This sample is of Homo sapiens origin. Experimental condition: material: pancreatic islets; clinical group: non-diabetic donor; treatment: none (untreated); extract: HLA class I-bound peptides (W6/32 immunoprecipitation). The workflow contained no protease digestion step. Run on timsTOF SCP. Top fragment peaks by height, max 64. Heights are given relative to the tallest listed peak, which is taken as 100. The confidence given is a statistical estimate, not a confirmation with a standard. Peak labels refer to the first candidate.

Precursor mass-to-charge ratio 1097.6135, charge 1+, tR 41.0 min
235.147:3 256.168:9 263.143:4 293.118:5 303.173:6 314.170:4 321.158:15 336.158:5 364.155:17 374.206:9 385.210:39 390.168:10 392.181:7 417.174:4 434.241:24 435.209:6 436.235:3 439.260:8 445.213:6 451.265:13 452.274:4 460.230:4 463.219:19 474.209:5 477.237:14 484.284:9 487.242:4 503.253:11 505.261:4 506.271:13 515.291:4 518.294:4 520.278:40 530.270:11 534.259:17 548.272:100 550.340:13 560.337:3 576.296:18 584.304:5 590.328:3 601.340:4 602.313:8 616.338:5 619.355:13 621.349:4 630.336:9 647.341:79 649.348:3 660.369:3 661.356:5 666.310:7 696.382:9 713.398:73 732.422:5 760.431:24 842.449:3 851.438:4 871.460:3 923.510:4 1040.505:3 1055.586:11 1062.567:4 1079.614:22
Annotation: 235.15 [int YV-28] | 256.17 [b3] | 263.14 [int YV] | 293.12 [int EY] | 314.17 [int LAE] | 364.16 [int AEY] | 385.21 [b4] | 392.18 [int EYV] | 451.27 [y3] | 452.27 [y3 iso1] | 463.22 [int AEYV] | 477.24 [int LAEY] | 520.28 [a5] | 530.27 [b5-18] | 548.27 [b5] | 550.34 [y4] | 619.36 [a6] | 647.34 [b6] | 696.38 [y5-17] | 713.40 [y5] | 760.43 [b7] | 842.45 [y6] | 923.51 [b8] | 1079.61 [prec-18]
Suggested sequence: ALAEYVIYR - near certain
Modifications: none | Backbone bonds with an ion: 6 of 8 | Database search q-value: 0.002 | Measured neutral mass: 1096.606 Da